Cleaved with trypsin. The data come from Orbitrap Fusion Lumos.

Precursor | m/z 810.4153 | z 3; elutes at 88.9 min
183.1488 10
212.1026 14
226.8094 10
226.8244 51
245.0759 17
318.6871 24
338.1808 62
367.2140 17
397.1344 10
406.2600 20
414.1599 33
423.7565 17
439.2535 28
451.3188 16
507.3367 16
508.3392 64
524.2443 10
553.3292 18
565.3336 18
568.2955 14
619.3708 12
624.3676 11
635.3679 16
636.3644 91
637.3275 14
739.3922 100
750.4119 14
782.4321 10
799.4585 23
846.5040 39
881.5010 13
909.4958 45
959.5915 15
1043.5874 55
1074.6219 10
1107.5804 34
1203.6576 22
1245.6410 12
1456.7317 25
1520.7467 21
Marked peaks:
| m/z | ion |
|---|---|
| 338.1808 | y2 |
| 524.2443 | y4 |
| 637.3275 | y5 |
| 750.4119 | y6 |
| 1107.5804 | y9 |
| 1520.7467 | y13 |
| 406.2600 | b1 |
| 553.3292 | b2 |
| 624.3676 | b3 |
| 739.3922 | b4 |
| 909.4958 | b6 |
| 1043.5874 | y9-CH4SO |
| 1245.6410 | y11-CH4SO |
| 1456.7317 | y13-CH4SO |
| 881.5010 | a6 |
| 414.1599 | int. PNSD |
ID: [TMTpro]-TFADAVPNSDPLM[Oxidation]ILADYR
Chance of being right: 0.99
Not ruled out: none found
PTMs: a TMTpro tag on the N-terminus and oxidation on M13 | Calculated monoisotopic mass: 2428.2269 Da | Bonds covered: 10 of 18 | Precursor neutral mass: 2428.224 Da
Looks chimeric with: [TMTpro]-M[Oxidation]IAPILDEIADEYQGK[TMTpro] (3+), giving y1 451.3188, y2 508.3392, b2 565.3336, b3 636.3644, y4 799.4585, b5 846.5040, b6 959.5915, b7 1074.6219, b8 1203.6576